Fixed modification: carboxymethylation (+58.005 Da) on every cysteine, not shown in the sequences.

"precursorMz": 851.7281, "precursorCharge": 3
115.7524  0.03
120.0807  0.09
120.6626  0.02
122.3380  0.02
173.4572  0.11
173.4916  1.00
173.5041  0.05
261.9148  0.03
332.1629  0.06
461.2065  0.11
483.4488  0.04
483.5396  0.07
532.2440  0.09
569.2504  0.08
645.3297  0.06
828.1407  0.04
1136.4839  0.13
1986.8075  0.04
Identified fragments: 1136.48 -> y9 | 332.16 -> b3 | 461.21 -> b4 | 532.24 -> b5 | 645.33 -> b6 | 120.08 -> imm(F)
Top hit: (+27.99)-GVFEAIVDQSPFVPEETM(+15.99)EEQK (tentative, 40%)

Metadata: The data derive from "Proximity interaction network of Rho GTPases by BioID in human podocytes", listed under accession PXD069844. The specimen is from Homo sapiens. Recorded for this sample: material: immortalized podocytes, streptavidin pulldown; treatment: BioID bait Cdc42; genotype: wild type. For digestion, trypsin was used. Tandem mass spectra were obtained on Orbitrap Fusion.